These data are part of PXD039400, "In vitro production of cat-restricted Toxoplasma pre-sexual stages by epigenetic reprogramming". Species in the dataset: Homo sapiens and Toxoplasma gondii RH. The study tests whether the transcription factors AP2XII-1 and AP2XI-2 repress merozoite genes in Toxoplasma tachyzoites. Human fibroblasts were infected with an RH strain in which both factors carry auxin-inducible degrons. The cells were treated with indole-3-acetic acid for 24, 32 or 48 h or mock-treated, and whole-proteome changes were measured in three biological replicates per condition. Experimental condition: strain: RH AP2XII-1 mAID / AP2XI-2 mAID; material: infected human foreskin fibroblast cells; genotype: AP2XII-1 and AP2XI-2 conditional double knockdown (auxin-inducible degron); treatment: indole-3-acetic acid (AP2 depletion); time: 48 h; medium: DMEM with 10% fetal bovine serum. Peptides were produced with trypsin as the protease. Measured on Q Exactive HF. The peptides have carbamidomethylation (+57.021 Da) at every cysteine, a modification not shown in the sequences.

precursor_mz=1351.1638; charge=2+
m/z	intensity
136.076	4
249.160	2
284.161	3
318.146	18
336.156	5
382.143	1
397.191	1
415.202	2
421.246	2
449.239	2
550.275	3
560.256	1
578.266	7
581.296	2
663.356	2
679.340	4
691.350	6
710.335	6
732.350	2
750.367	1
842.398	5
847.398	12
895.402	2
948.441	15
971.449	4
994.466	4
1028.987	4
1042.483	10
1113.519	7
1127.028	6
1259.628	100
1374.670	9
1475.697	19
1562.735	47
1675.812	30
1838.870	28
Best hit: ATYIPVSMYLSTDPTLTHEYEAAK
Match probability: 99%
Modified residues: none | Formula: C122H185N27O40S | Precursor mass error: +5.1 ppm | Bonds covered: 13 of 23 | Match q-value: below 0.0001 | From protein: Dense granule protein GRA12 (BN1205_082410, B9QDT9) | Location: 359-382 | Observed mass: 2700.313 Da
Peak labels: {"1259.628": "y11", "1562.735": "y14", "1675.812": "y15", "1838.870": "y16", "1475.697": "y13", "318.146": "b3-H2O", "948.441": "y8", "847.398": "y7", "1374.670": "y12", "578.266": "internal PVSMY", "1127.028": "y20²⁺", "710.335": "y6", "691.350": "internal PVSMYL", "336.156": "b3", "1028.987": "y18²⁺", "679.340": "internal PTLTHE", "136.076": "imm Y", "284.161": "internal PVS", "581.296": "y5", "415.202": "internal PVSM", "421.246": "a4", "449.239": "b4", "382.143": "internal SMY"}